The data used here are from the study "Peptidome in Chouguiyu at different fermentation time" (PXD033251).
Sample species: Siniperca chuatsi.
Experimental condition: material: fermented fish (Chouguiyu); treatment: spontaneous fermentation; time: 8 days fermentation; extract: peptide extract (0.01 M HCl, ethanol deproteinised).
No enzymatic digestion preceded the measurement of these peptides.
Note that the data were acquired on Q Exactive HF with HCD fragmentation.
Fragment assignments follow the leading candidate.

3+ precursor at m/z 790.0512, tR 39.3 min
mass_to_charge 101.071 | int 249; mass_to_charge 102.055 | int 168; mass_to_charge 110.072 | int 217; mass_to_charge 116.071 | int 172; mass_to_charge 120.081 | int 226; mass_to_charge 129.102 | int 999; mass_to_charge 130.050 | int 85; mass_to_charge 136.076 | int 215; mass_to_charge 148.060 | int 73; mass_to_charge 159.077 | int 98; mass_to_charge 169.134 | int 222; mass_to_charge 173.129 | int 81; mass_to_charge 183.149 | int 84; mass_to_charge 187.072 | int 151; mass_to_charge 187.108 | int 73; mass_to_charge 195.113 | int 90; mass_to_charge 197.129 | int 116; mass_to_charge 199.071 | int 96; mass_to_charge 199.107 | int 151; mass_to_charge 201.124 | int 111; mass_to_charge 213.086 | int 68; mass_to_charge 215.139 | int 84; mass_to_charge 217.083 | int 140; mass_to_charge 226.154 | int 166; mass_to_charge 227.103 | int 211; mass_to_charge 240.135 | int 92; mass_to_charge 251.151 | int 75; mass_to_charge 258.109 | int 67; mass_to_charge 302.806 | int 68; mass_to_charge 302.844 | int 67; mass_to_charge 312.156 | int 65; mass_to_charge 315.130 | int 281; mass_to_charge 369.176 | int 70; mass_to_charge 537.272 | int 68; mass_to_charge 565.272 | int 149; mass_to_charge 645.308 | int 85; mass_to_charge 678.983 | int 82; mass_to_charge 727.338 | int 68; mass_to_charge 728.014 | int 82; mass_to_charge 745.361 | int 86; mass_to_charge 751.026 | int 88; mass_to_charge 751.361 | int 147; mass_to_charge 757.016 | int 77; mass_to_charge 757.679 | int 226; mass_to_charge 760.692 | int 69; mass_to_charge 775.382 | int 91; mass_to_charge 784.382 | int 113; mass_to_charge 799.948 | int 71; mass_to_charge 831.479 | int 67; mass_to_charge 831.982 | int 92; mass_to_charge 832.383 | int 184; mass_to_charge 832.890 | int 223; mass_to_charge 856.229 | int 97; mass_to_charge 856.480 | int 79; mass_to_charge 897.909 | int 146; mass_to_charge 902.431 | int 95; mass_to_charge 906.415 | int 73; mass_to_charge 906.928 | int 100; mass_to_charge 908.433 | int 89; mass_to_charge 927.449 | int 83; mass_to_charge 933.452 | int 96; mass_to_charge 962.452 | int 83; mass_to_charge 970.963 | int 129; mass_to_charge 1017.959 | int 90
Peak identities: 315.130 b3+; 101.071 imm. Q; 832.890 b15++ iso1; 110.072 imm. H; 832.383 b15++; 102.055 imm. E; 187.072 b2+; 565.272 b5+; 897.909 b16++; 970.963 y17++; 159.077 a2+; 902.431 y16++; 775.382 b7-H2O+; 1017.959 b18-NH3++; 962.452 y17-NH3++
Possible identities:
  DAQLHLDDAVRGQEDMKEQVA	strong
Mods: none
Monoisotopic mass: 2367.1125 Da
Error: +8.1 ppm
Explained intensity: 28%
Backbone bonds with an ion: 6 of 20
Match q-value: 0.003
Neutral mass: 2367.132 Da
Order not fixed by the main ion series: D1-A2, L6-D15, K17-A21